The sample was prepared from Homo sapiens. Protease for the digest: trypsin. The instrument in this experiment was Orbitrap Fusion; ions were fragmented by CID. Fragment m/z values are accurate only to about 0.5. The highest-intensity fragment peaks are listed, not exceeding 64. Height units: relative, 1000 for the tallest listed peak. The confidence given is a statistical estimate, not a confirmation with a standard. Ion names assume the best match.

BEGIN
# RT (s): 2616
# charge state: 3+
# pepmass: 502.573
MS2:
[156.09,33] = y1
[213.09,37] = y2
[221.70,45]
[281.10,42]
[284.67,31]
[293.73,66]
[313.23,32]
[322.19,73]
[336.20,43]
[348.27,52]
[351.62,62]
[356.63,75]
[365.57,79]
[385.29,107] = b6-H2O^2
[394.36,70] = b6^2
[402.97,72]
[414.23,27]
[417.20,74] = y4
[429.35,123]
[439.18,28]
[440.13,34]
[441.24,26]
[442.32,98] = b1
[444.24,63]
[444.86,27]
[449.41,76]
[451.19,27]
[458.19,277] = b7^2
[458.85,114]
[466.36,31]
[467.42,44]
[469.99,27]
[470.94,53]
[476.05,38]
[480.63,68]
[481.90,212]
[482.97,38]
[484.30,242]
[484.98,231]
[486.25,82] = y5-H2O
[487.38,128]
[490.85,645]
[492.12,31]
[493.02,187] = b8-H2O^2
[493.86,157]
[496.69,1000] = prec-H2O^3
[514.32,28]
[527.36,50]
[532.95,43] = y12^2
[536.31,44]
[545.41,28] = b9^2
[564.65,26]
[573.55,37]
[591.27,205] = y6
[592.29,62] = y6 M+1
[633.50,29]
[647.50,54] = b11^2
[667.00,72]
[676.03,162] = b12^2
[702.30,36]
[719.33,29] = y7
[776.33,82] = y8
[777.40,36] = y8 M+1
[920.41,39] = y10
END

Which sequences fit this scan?
  (+304.21)-HGSGSGQSSGFGH	99%

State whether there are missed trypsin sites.
No site was missed.